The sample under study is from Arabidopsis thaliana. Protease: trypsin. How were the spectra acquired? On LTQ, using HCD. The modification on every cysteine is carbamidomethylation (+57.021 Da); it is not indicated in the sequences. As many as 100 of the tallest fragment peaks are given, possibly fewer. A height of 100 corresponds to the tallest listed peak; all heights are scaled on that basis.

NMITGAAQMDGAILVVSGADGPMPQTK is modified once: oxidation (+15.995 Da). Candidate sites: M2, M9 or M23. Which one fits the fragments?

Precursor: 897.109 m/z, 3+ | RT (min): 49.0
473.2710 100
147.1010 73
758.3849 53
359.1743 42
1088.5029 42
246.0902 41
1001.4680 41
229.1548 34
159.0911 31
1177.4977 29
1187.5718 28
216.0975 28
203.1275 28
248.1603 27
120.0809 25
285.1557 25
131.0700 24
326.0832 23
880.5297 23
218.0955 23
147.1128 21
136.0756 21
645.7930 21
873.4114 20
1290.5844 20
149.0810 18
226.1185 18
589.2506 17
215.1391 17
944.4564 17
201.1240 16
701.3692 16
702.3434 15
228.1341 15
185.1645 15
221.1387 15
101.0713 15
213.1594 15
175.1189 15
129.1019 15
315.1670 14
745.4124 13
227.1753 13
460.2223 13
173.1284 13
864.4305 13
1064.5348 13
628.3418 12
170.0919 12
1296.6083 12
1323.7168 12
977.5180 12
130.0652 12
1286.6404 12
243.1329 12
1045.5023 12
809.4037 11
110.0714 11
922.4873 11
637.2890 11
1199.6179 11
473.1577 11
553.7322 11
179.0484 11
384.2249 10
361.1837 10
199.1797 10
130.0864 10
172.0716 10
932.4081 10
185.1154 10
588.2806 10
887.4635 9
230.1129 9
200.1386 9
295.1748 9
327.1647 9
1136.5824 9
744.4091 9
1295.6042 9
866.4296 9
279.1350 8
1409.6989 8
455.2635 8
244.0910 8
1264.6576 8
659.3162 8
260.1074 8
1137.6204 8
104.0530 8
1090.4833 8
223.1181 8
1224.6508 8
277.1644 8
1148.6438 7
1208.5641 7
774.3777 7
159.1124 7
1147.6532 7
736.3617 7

The observation of b2 at 246.0902, b3 at 359.1743 and b4 at 460.2223 is consistent with M9 and inconsistent with M2. Compatible with y7 at 758.3849, y10 at 1001.4680 and y11 at 1088.5029: M9. Not compatible: M23. NMITGAAQM[Oxidation]DGAILVVSGADGPMPQTK, with M9 as the site.

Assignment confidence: 99%
Fragment assignments:
mz,ion
147.1128,y1
248.1603,y2
473.2710,y4
701.3692,y6
758.3849,y7
873.4114,y8
944.4564,y9
1001.4680,y10
1088.5029,y11
1187.5718,y12
1286.6404,y13
246.0902,b2
359.1743,b3
460.2223,b4
588.2806,b6
659.3162,b7
1177.4977,b12
1290.5844,b13
129.1019,y1-H2O
130.0864,y1-NH3
455.2635,y4-H2O
228.1341,y4-H2O 2+
218.0955,a2
216.0975,internal-SGA
230.1129,internal-TGA
244.0910,internal-DGA
315.1670,internal-VSGA
327.1647,internal-PQT
101.0713,immonium Q
104.0530,immonium M